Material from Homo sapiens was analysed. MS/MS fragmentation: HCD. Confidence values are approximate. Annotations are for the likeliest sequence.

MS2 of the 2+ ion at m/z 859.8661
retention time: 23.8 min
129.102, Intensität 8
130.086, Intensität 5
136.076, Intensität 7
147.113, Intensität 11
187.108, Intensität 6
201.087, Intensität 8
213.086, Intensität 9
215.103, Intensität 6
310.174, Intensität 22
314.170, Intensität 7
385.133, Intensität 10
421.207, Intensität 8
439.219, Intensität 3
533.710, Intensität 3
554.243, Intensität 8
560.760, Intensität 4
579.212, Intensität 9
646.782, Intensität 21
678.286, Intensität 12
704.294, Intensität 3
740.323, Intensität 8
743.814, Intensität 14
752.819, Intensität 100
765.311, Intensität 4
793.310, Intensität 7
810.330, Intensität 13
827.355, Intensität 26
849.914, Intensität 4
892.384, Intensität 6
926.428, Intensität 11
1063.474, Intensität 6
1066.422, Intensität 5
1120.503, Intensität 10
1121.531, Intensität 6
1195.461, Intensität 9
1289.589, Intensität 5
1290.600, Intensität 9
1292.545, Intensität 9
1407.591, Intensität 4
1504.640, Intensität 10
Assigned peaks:
- y1+ +K, 147.11
- y2+ +Y, 310.17
- y3+ +E, 439.22
- y4+ +D, 554.24
- y5+ +W, 740.32
- y6+ +S, 827.36
- y7+ +V, 926.43
- y8+ +H, 1063.47
- y9+ +G, 1120.50
- y9++, 560.76
- y11+ +GD, 1292.55
- y11++, 646.78
- y12+ +D, 1407.59
- y12++, 704.29
- y13+ +P, 1504.64
- y13++, 752.82
- y14++ +D, 810.33
- b2+ +VD, 215.10
- b8+, 793.31
- b9+ +V, 892.38
- y1-H2O+, 129.10
- y1-NH3+, 130.09
- y3-H2O+, 421.21
- y13-H2O++, 743.81
- a2+, 187.11
- a8+, 765.31
- internal-DP, 213.09
- internal-DPDG, 385.13
- internal-PDGDGH, 579.21
- imm Y, 136.08
Potential peptides: {"VDPDGDGHVSWDEYK": 0.99}
Modifications: none | Calculated monoisotopic mass: 1717.7220 Da | Mass error: -2.5 ppm | Matched intensity: 85% | Bonds covered: 13 of 14 | From protein: 45 kDa calcium-binding protein (SDF4, Q9BRK5) | Residues: 149-163 | Protein's organism: Homo sapiens | Neutral mass: 1717.718 Da | Order not shown by the fragments: G5-D6